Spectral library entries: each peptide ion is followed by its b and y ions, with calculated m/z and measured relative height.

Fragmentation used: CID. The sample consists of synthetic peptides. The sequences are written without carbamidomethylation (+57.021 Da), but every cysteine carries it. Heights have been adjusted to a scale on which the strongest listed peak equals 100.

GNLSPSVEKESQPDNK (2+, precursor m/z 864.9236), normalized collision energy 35
261.156	16	y2
285.156	4	b3
372.188	7	b4
376.183	2	y3
469.241	1	b5
473.235	65	y4
521.264	1	b10²⁺
556.273	1	b6
587.291	1	y10²⁺
601.294	2	y5
630.807	3	y11²⁺
655.341	5	b7
677.336	1	b13²⁺
679.333	90	y12²⁺
688.326	22	y6
722.849	53	y13²⁺
734.849	1	b14²⁺
779.391	19	y14²⁺
784.384	6	b8
791.871	5	b15²⁺
817.369	17	y7
836.413	2	y15²⁺
912.479	3	b9
945.464	27	y8
1041.521	18	b10
1074.506	31	y9
1128.553	11	b11
1173.575	9	y10
1256.612	100	b12
1260.607	10	y11
1353.664	1	b13
1357.659	94	y12
1444.691	13	y13
1468.691	60	b14
1557.776	1	y14
1582.734	3	b15

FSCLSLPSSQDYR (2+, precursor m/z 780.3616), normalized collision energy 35
235.108	1	b2
338.182	4	y2
378.170	1	y6²⁺
395.138	2	b3
426.696	1	y7²⁺
453.209	1	y3
483.238	1	y8²⁺
508.222	4	b4
581.268	2	y4
583.296	1	y10²⁺
595.254	3	b5
663.311	7	y11²⁺
668.300	3	y5
708.339	21	b6
755.332	3	y6
805.391	1	b7
852.385	100	y7
892.423	2	b8
965.469	15	y8
979.455	1	b9
1052.501	18	y9
1107.514	1	b10
1165.585	3	y10
1222.541	4	b11
1325.615	1	y11
1385.604	2	b12
1412.647	1	y12

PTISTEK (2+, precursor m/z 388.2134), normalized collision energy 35
147.113	12	y1
199.108	29	b2
276.155	4	y2
289.163	4	y5²⁺
312.192	4	b3
377.203	7	y3
399.224	4	b4
464.235	25	y4
500.271	4	b5
577.319	100	y5
629.314	8	b6
678.367	49	y6

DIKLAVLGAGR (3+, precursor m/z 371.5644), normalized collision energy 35
152.092	1	y3²⁺
175.119	2	y1
179.110	1	b3²⁺
180.603	9	y4²⁺
229.118	5	b2
232.140	11	y2
237.145	41	y5²⁺
271.171	3	b5²⁺
286.679	3	y6²⁺
303.178	13	y3
320.705	10	b6²⁺
322.198	2	y7²⁺
357.213	2	b3
360.199	100	y4
377.247	25	b7²⁺
378.740	2	y8²⁺
405.758	16	b8²⁺
441.276	10	b9²⁺
442.787	27	y9²⁺
469.787	1	b10²⁺
470.297	1	b4
473.283	15	y5
499.329	1	y10²⁺
541.334	8	b5
572.352	1	y6
640.403	61	b6
643.389	1	y7
753.487	5	b7
756.473	1	y8
810.508	1	b8

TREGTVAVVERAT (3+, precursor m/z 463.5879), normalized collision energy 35
174.106	1	y3²⁺
191.103	2	y2
194.103	1	b3²⁺
238.627	1	y4²⁺
258.156	3	b2
273.138	1	b5²⁺
288.161	32	y5²⁺
322.672	5	b6²⁺
337.695	24	y6²⁺
347.204	14	y3
358.190	32	b7²⁺
373.214	18	y7²⁺
387.199	1	b3
407.725	91	b8²⁺
422.748	2	y8²⁺
444.220	6	b4
457.259	1	b9²⁺
473.272	1	y9²⁺
476.246	82	y4
521.780	15	b10²⁺
545.268	3	b5
566.304	1	y11²⁺
575.315	100	y5
599.831	32	b11²⁺
635.349	57	b12²⁺
644.336	24	b6
644.354	24	y12²⁺
674.383	25	y6
715.373	44	b7
745.420	4	y7
814.442	34	b8
844.489	1	y8
913.510	1	b9
945.536	1	y9